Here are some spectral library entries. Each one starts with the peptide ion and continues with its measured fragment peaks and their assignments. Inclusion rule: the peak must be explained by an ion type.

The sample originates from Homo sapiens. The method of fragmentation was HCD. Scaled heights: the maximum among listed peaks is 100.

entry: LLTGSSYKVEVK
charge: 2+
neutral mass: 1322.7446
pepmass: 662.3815
{"mz": 129.102, "i": 29} [y(1)-H2O]
{"mz": 130.087, "i": 12} [y(1)-NH3]
{"mz": 136.076, "i": 16} [immonium Y]
{"mz": 147.113, "i": 29} [y(1)]
{"mz": 199.181, "i": 100} [a(2)]
{"mz": 227.175, "i": 68} [b(2)]
{"mz": 246.181, "i": 23} [y(2)]
{"mz": 328.223, "i": 6} [b(3)]
{"mz": 375.224, "i": 6} [y(3)]
{"mz": 474.294, "i": 5} [y(4)]
{"mz": 540.292, "i": 9} [y(10)-H2O^2+]
{"mz": 549.297, "i": 51} [y(10)^2+]
{"mz": 605.836, "i": 20} [y(11)^2+]
{"mz": 653.376, "i": 20} [p-H2O^2+]
{"mz": 653.865, "i": 8} [p-NH3^2+]
{"mz": 939.518, "i": 7} [y(8)]
{"mz": 996.538, "i": 23} [y(9)]
{"mz": 1078.580, "i": 10} [b(10)]
{"mz": 1097.586, "i": 59} [y(10)]
Estimated confidence: firm

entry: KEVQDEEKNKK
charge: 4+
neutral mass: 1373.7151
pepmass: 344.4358
{"mz": 101.072, "i": 16} [immonium Q]
{"mz": 101.108, "i": 8} [a(1)]
{"mz": 102.055, "i": 19} [immonium E]
{"mz": 129.102, "i": 100} [y(1)-H2O]
{"mz": 130.087, "i": 16} [y(1)-NH3]
{"mz": 147.113, "i": 33} [y(1)]
{"mz": 217.082, "i": 5} [internal DE-CO]
{"mz": 227.066, "i": 5} [internal DE-H2O]
{"mz": 240.134, "i": 34} [b(2)-H2O]
{"mz": 241.117, "i": 5} [b(2)-NH3]
{"mz": 243.142, "i": 6} [b(4)^2+]
{"mz": 245.076, "i": 8} [internal DE]
{"mz": 258.145, "i": 13} [b(2)]
{"mz": 275.206, "i": 2} [y(2)]
{"mz": 314.694, "i": 11} [y(5)-H2O^2+]
{"mz": 323.698, "i": 11} [y(5)^2+]
{"mz": 339.200, "i": 6} [b(3)-H2O]
{"mz": 340.181, "i": 10} [y(8)^3+]
{"mz": 357.214, "i": 24} [b(3)]
{"mz": 379.214, "i": 29} [y(6)-H2O^2+]
{"mz": 388.217, "i": 8} [y(6)^2+]
{"mz": 389.250, "i": 9} [y(3)]
{"mz": 436.729, "i": 10} [y(7)-H2O^2+]
{"mz": 437.220, "i": 7} [y(7)-NH3^2+]
{"mz": 445.733, "i": 43} [y(7)^2+]
{"mz": 500.756, "i": 3} [y(8)-H2O^2+]
{"mz": 501.249, "i": 80} [y(8)-NH3^2+]
{"mz": 517.343, "i": 7} [y(4)]
{"mz": 646.381, "i": 6} [y(5)]
Estimated confidence: firm

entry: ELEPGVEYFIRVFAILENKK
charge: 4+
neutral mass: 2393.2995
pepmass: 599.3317
{"mz": 185.129, "i": 6} [internal AI]
{"mz": 215.139, "i": 100} [a(2)]
{"mz": 225.122, "i": 30} [b(2)-H2O]
{"mz": 227.175, "i": 6} [internal IL]
{"mz": 243.131, "i": 35} [b(2)]
{"mz": 254.149, "i": 19} [internal PGV]
{"mz": 275.207, "i": 5} [y(2)]
{"mz": 372.179, "i": 4} [b(3)]
{"mz": 383.192, "i": 17} [internal EPGV]
{"mz": 389.253, "i": 7} [y(3)]
{"mz": 500.285, "i": 7} [y(4)-H2O]
{"mz": 506.540, "i": 20} [y(17)^4+]
{"mz": 506.789, "i": 15} [y(17)^4+ 13C]
{"mz": 518.292, "i": 22} [y(4)]
{"mz": 609.375, "i": 6} [y(10)^2+]
{"mz": 631.377, "i": 48} [y(5)]
{"mz": 665.909, "i": 9} [y(11)^2+]
{"mz": 675.050, "i": 93} [y(17)^3+]
{"mz": 739.443, "i": 34} [y(12)^2+]
{"mz": 744.461, "i": 5} [y(6)]
{"mz": 815.493, "i": 7} [y(7)]
{"mz": 820.979, "i": 60} [y(13)^2+]
{"mz": 876.491, "i": 15} [y(14)-H2O^2+]
{"mz": 885.499, "i": 69} [y(14)^2+]
{"mz": 935.032, "i": 18} [y(15)^2+]
{"mz": 963.544, "i": 76} [y(16)^2+]
{"mz": 1061.627, "i": 6} [y(9)]
Estimated confidence: firm

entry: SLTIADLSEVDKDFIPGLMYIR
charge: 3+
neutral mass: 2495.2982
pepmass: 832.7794
{"mz": 120.083, "i": 14} [immonium F]
{"mz": 136.077, "i": 3} [immonium Y]
{"mz": 155.083, "i": 6} [internal PG]
{"mz": 173.131, "i": 22} [a(2)]
{"mz": 175.122, "i": 5} [y(1)]
{"mz": 187.147, "i": 6} [internal LT-CO]
{"mz": 197.131, "i": 2} [internal LT-H2O]
{"mz": 201.126, "i": 12} [b(2)]
{"mz": 215.142, "i": 4} [internal LT]
{"mz": 217.085, "i": 1} [internal SE]
{"mz": 244.132, "i": 1} [internal DK]
{"mz": 268.169, "i": 4} [internal IPG]
{"mz": 284.164, "i": 12} [b(3)-H2O]
{"mz": 288.207, "i": 2} [y(2)]
{"mz": 300.159, "i": 3} [internal IAD]
{"mz": 302.175, "i": 11} [b(3)]
{"mz": 397.250, "i": 6} [b(4)-H2O]
{"mz": 399.213, "i": 1} [internal PGLM]
{"mz": 401.208, "i": 2} [internal TIAD]
{"mz": 425.241, "i": 11} [y(7)^2+]
{"mz": 451.274, "i": 5} [y(3)]
{"mz": 468.289, "i": 2} [b(5)-H2O]
{"mz": 486.298, "i": 1} [b(5)]
{"mz": 562.275, "i": 2} [internal PGLMY]
{"mz": 582.314, "i": 8} [y(4)]
{"mz": 601.327, "i": 2} [b(6)]
{"mz": 695.401, "i": 5} [y(5)]
{"mz": 714.408, "i": 2} [b(7)]
{"mz": 752.421, "i": 14} [y(6)]
{"mz": 849.476, "i": 100} [y(7)]
{"mz": 948.506, "i": 1} [y(16)^2+]
{"mz": 962.562, "i": 6} [y(8)]
{"mz": 1011.543, "i": 2} [b(10)-H2O]
{"mz": 1041.539, "i": 3} [y(18)^2+]
{"mz": 1098.088, "i": 2} [y(19)^2+]
{"mz": 1109.633, "i": 4} [y(9)]
{"mz": 1224.660, "i": 4} [y(10)]
{"mz": 1352.754, "i": 2} [y(11)]
{"mz": 1387.713, "i": 9} [b(13)]
{"mz": 1467.784, "i": 3} [y(12)]
{"mz": 1534.783, "i": 10} [b(14)]
{"mz": 1647.879, "i": 3} [b(15)]
Estimated confidence: firm

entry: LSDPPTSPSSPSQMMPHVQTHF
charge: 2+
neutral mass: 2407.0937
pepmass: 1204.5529
{"mz": 213.086, "i": 2} [internal DP]
{"mz": 239.112, "i": 2} [internal TH]
{"mz": 278.149, "i": 6} [internal PPT-H2O]
{"mz": 296.159, "i": 6} [internal PPT]
{"mz": 298.139, "i": 3} [b(3)-H2O]
{"mz": 303.145, "i": 9} [y(2)]
{"mz": 316.150, "i": 2} [b(3)]
{"mz": 383.192, "i": 6} [internal PPTS]
{"mz": 411.186, "i": 2} [internal DPPT]
{"mz": 413.202, "i": 2} [b(4)]
{"mz": 514.239, "i": 5} [y(4)-H2O]
{"mz": 532.248, "i": 7} [y(4)]
{"mz": 593.285, "i": 5} [b(6)-H2O]
{"mz": 631.316, "i": 5} [y(5)]
{"mz": 680.323, "i": 11} [b(7)-H2O]
{"mz": 698.333, "i": 33} [b(7)]
{"mz": 768.378, "i": 2} [y(6)]
{"mz": 865.427, "i": 30} [y(7)]
{"mz": 882.420, "i": 2} [b(9)]
{"mz": 951.434, "i": 5} [b(10)-H2O]
{"mz": 969.442, "i": 6} [b(10)]
{"mz": 996.458, "i": 6} [y(8)]
{"mz": 998.455, "i": 2} [y(18)^2+]
{"mz": 1037.964, "i": 7} [y(19)-H2O^2+]
{"mz": 1038.473, "i": 10} [y(19)-NH3^2+]
{"mz": 1046.982, "i": 100} [y(19)^2+]
{"mz": 1104.500, "i": 2} [y(20)^2+]
{"mz": 1127.498, "i": 2} [y(9)]
{"mz": 1195.538, "i": 3} [p-H2O^2+]
{"mz": 1196.040, "i": 6} [p-NH3^2+]
{"mz": 1255.582, "i": 2} [y(10)]
{"mz": 1439.656, "i": 14} [y(12)]
{"mz": 1526.661, "i": 5} [y(13)]
{"mz": 1543.683, "i": 2} [b(15)]
{"mz": 1710.774, "i": 25} [y(15)]
{"mz": 1711.771, "i": 31} [y(15) 13C]
{"mz": 1797.774, "i": 7} [y(16)]
Estimated confidence: firm

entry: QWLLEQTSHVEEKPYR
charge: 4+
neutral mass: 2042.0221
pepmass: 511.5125
{"mz": 110.071, "i": 19} [immonium H]
{"mz": 136.076, "i": 8} [immonium Y]
{"mz": 175.119, "i": 26} [y(1)]
{"mz": 199.181, "i": 20} [internal LL-CO]
{"mz": 215.139, "i": 23} [internal LE-CO]
{"mz": 218.121, "i": 19} [y(3)^2+]
{"mz": 225.100, "i": 10} [internal SH]
{"mz": 227.175, "i": 9} [internal LL]
{"mz": 243.132, "i": 17} [internal LE]
{"mz": 287.150, "i": 19} [a(2)]
{"mz": 297.135, "i": 28} [b(2)-H2O]
{"mz": 337.686, "i": 8} [y(5)-H2O^2+]
{"mz": 338.183, "i": 8} [y(2)]
{"mz": 410.217, "i": 50} [b(3)-H2O]
{"mz": 411.207, "i": 25} [y(6)^2+]
{"mz": 435.234, "i": 100} [y(3)]
{"mz": 460.745, "i": 16} [y(7)^2+]
{"mz": 507.008, "i": 18} [p-H2O^4+]
{"mz": 523.302, "i": 26} [b(4)-H2O]
{"mz": 529.275, "i": 42} [y(8)^2+]
{"mz": 539.275, "i": 10} [y(13)^3+]
{"mz": 563.330, "i": 24} [y(4)]
{"mz": 572.791, "i": 30} [y(9)^2+]
{"mz": 623.315, "i": 50} [y(10)^2+]
{"mz": 652.346, "i": 24} [b(5)-H2O]
{"mz": 678.333, "i": 20} [y(11)-H2O^2+]
{"mz": 678.833, "i": 50} [y(11)-NH3^2+]
{"mz": 687.342, "i": 25} [y(11)^2+]
{"mz": 692.368, "i": 17} [y(5)]
{"mz": 742.859, "i": 22} [y(12)-H2O^2+]
{"mz": 751.863, "i": 52} [y(12)^2+]
{"mz": 808.410, "i": 15} [y(13)^2+]
{"mz": 821.415, "i": 45} [y(6)]
{"mz": 920.484, "i": 35} [y(7)]
{"mz": 1057.546, "i": 9} [y(8)]
Estimated confidence: firm